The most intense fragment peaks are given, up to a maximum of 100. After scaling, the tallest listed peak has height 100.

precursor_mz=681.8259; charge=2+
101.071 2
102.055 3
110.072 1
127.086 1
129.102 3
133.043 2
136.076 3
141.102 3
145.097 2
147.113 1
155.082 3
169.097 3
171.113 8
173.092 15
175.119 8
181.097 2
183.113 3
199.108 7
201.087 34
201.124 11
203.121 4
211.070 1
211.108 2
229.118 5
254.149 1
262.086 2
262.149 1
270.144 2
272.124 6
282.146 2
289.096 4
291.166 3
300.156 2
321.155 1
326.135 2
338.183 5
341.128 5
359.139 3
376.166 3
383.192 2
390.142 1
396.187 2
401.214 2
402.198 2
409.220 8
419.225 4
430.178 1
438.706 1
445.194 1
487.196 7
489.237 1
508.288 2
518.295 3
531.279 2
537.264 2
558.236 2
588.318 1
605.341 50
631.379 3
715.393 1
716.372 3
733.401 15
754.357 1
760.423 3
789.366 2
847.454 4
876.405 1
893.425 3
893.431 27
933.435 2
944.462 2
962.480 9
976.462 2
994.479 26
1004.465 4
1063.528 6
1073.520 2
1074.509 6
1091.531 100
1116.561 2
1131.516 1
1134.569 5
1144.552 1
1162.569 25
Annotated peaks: y1 at 175.12 | y2 at 338.18 | y3 at 409.22 | y4 at 508.29 | y5 at 605.34 | y6 at 733.40 | y7 at 893.43 | y8 at 994.48 | y9 at 1091.53 | y10 at 1162.57 | b2 at 201.09 | b3 at 272.12 | y2-NH3 at 321.16 | y5-NH3 at 588.32 | y6-NH3 at 716.37 | y7-NH3 at 876.41 | y7-NH3^2 at 438.71 | y8-H2O at 976.46 | y9-H2O at 1073.52 | y9-NH3 at 1074.51 | y9-H2O^2 at 537.26 | y10-H2O at 1144.55 | a2 at 173.09 | int AP-CO at 141.10 | int AP at 169.10 | int VA at 171.11 | int PT-H2O at 181.10 | int PT at 199.11 | int TC[+57.0215] at 262.09 | int APT at 270.14 | int C[+57.0215]Q at 289.10 | int PTC[+57.0215]-H2O at 341.13 | int PTC[+57.0215] at 359.14 | int TC[+57.0215]Q at 390.14 | int APTC[+57.0215] at 430.18 | int PTC[+57.0215]Q at 487.20 | imm. Q at 101.07 | imm. E at 102.06 | imm. C(cam) at 133.04 | imm. Y at 136.08
Best candidate: AEAPTC[+57.0215]QPVAYR (0.99)
Mods: carbamidomethylation on C6
Molecular formula: C58H91N17O19S
Calculated monoisotopic mass: 1361.6398 Da
Mass error: -1.9 ppm
Matched intensity: 77%
Cleavages seen: 10 of 11
Protein: Uncharacterized protein (Tb08.29H22.140, Q57W16)
Protein's organism: Trypanosoma brucei
Precursor neutral mass: 1361.637 Da
Order not shown by the fragments: A1-E2

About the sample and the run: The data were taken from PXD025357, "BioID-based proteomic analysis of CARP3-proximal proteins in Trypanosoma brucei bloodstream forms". The sample was taken from Trypanosoma brucei. Recorded for this sample: material: cells; time: bloodstream form. Digestion protease: trypsin. Instrument = Q Exactive. Peaks come from MaxQuant's processed lists, in which most multiply charged fragments are given as 1+.